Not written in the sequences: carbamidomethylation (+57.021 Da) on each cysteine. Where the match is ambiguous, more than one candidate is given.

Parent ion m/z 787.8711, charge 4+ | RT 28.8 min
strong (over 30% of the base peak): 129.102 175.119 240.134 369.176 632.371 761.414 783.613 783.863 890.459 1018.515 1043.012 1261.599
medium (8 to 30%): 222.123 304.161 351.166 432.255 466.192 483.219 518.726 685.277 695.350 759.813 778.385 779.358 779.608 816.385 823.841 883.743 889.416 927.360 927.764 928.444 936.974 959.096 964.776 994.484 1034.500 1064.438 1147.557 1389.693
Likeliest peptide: (pyro)-QKENSDQNHPDNQQLKNEQEESIKER, probability 99%
Chemical formula: C127H202N42O52 | Monoisotopic mass: 3147.4453 Da | Intensity explained: 75% | Bonds covered: 19 of 25 | Source protein: Kinesin-like protein KIF15 (KIF15, Q9NS87) | Location: 1228-1253 | Taxon: Homo sapiens | Order not fixed by the main ion series: Q1-K2, S5-D6, Q7-H9, N12-Q13, S22-I23
Ions assigned: y1 = 175.119, b2-H2O = 222.123, b2 = 240.134, y2 = 304.161, b3-H2O = 351.166, b3 = 369.176, y3 = 432.255, b4-NH3 = 466.192, b4 = 483.219, y5 = 632.371, b6 = 685.277, y11++ = 695.350, b13++ = 759.813, y6 = 761.414, precursor-NH3++++ = 783.613, precursor-NH3++++ M+1 = 783.863, b14++ = 823.841, y22+++ = 889.416, y7 = 890.459, y15++ = 936.974, y16++ = 994.484, y8 = 1018.515, y17-NH3++ = 1034.500, y17++ = 1043.012, b9 = 1064.438, y9 = 1147.557, y10 = 1261.599, y11 = 1389.693

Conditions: The sample was obtained from Homo sapiens. Sample details: clinical group: histologically normal; time: fetal; material: liver; extract: basic reversed-phase peptide fractionation; method: basic reversed-phase fractionation, LTQ Orbitrap Elite; fraction: 20. The digesting enzyme was trypsin. The method of fragmentation was HCD.